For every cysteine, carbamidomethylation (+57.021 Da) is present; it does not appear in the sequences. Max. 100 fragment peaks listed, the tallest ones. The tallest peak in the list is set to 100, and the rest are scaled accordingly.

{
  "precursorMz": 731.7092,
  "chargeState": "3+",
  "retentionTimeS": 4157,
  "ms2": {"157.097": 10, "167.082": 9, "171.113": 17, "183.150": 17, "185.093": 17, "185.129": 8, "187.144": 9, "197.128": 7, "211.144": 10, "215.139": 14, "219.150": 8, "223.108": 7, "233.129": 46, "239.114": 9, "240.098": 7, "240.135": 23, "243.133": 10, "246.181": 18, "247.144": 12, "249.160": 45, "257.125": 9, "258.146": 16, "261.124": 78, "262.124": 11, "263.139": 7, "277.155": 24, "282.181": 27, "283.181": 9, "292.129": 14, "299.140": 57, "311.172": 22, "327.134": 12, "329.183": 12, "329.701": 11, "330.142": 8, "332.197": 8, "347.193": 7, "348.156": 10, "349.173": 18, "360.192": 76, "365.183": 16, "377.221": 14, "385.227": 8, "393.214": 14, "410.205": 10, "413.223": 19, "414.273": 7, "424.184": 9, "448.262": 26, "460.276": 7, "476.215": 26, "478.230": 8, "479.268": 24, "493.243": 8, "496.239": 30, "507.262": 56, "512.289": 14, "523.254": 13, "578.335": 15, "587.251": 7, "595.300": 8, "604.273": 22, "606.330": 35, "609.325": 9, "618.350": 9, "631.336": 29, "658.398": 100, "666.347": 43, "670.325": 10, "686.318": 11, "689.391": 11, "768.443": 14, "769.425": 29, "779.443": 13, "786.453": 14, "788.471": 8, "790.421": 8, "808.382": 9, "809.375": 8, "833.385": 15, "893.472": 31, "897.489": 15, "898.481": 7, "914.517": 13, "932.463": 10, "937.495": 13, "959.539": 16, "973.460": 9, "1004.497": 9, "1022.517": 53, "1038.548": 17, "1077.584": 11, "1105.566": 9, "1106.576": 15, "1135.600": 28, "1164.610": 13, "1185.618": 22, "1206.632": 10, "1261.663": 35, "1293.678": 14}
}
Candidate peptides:
  YYPYVFVPSYQQPIAMVK 99%
Theoretical neutral mass: 2192.1016 Da
Matched intensity: 42%
Observed mass: 2192.106 Da
Residues whose order the peaks leave open: P13-I14, V17-K18
Annotation: {"y2": 246.181, "int PIA": 282.181, "a2": 299.140, "b2": 327.134, "y6(2+)": 329.701, "int PSY": 348.156, "y3-NH3": 360.192, "y3": 377.221, "int YVF": 410.205, "int PIAM": 413.223, "b3": 424.184, "y4": 448.262, "int PSYQ": 476.215, "int PYVF": 507.262, "int PIAMV": 512.289, "int YPYV": 523.254, "b4": 587.251, "int PSYQQ": 604.273, "int PYVFV": 606.330, "y11(2+)": 631.336, "y6": 658.398, "b5": 686.318, "y7-NH3": 769.425, "y7": 786.453, "b6": 833.385, "y8-NH3": 897.489, "y8": 914.517, "b7": 932.463, "y9": 1077.584, "y10": 1164.610, "y11": 1261.663}
Apparently also in the isolation window: GLSALENLGLFSDK (2+), giving b2 171.113, b3 258.146, b4 329.183, y3 349.173, y4 496.239, y5 609.325, y6 666.347, y8 893.472, y9 1022.517, y10 1135.600, y11 1206.632, y12 1293.678

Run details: Cleavage enzyme: trypsin. Fragmented using HCD.